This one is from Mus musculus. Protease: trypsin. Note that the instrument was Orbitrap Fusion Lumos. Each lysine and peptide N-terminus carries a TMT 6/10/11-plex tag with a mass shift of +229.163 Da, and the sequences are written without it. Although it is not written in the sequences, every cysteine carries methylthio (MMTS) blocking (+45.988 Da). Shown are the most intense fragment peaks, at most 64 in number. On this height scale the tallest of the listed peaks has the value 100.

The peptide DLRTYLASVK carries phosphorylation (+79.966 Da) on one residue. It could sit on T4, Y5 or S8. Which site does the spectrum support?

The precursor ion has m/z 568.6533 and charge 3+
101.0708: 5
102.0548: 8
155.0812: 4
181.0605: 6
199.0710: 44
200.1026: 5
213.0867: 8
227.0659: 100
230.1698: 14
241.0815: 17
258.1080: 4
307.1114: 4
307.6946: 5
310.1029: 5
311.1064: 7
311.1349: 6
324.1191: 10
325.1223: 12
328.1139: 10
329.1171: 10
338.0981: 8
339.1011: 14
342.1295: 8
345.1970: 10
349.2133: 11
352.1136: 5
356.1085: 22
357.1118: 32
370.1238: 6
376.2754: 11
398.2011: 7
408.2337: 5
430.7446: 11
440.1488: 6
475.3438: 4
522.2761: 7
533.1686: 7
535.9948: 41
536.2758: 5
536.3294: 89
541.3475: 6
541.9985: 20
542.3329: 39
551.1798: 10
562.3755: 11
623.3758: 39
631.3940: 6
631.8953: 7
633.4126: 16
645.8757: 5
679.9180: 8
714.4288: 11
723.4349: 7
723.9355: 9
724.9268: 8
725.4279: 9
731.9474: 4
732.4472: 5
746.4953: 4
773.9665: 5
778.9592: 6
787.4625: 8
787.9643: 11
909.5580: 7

Checked against b(4) 2+ at 398.2011 and y(6) at 909.5580: T4 fits, no fit for Y5. The assignment to T4 agrees with y(3) at 562.3755, y(4) at 633.4126 and y(6) at 909.5580, while the assignment to S8 does not. site: T4 | peptide: DLRT(+79.97)YLASVK.

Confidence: 98%
Explained peaks:
mz,ion
376.2754,y(1)
475.3438,y(2)
562.3755,y(3)
633.4126,y(4)
746.4953,y(5)
909.5580,y(6)
345.1970,b(1)
307.6946,b(3) 2+
398.2011,b(4) 2+
536.2758,b(6) 2+
631.3940,y(9)-H3PO4 2+
349.2133,b(4)-H3PO4 2+
430.7446,b(5)-H3PO4 2+
535.9948,precursor-H3PO4 3+
230.1698,intact tag
631.8953,y(9)-H3PO4 2+ isotope